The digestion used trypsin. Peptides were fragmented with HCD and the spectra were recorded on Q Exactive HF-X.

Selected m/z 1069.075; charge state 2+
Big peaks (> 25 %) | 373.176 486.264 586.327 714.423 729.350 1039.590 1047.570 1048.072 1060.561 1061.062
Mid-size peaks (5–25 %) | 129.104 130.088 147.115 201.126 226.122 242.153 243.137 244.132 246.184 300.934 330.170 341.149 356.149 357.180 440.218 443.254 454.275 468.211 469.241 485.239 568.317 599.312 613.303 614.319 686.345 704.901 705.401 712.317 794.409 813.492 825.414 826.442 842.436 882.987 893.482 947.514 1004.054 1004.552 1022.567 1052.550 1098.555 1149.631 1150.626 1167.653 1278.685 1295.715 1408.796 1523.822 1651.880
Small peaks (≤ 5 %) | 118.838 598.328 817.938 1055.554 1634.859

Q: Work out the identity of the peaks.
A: 147.115: y1 | 246.184: y2 | 586.327: y5 | 714.423: y6 | 813.492: y7 | 1039.590: y9 | 1167.653: y10 | 1295.715: y11 | 1408.796: y12 | 704.901: y12 2+ | 1523.822: y13 | 1651.880: y14 | 826.442: y14 2+ | 882.987: y15 2+ | 947.514: y16 2+ | 1004.054: y17 2+ | 244.132: b2 | 373.176: b3 | 486.264: b4 | 614.319: b5 | 729.350: b6 | 842.436: b7 | 1098.555: b9 | 129.104: y1-H2O | 130.088: y1-NH3 | 568.317: y5-H2O | 1022.567: y9-NH3 | 1149.631: y10-H2O | 1150.626: y10-NH3 | 1278.685: y11-NH3 | 1634.859: y14-NH3 | 817.938: y14-NH3 2+ | 226.122: b2-H2O | 712.317: b6-NH3 | 825.414: b7-NH3 | 1060.561: precursor-NH3 2+ | 242.153: LQ internal | 243.137: LE internal | 341.149: PNE internal | 357.180: LQD internal | 440.218: PNEV internal | 454.275: PEVK internal | 485.239: QDLQ internal | 705.401: y12 2+ M+1 | 1004.552: y17 2+ M+1 | 1061.062: precursor-NH3 2+ M+1

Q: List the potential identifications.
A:
1. (carb)-SLELQDLQQPEVKPNEVK: highly likely

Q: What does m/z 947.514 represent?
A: The peak at m/z 947.514 comes from y16 2+, that is, the last 16 residues (ELQDLQQPEVKPNEVK), charge 2+.

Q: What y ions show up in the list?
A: y1, y2, y5, y6, y7, y9, y10, y11, y12, y13, y14, y15, y16 and y17.

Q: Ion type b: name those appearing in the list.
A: b2, b3, b4, b5, b6, b7 and b9.

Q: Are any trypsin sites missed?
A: The peptide contains none.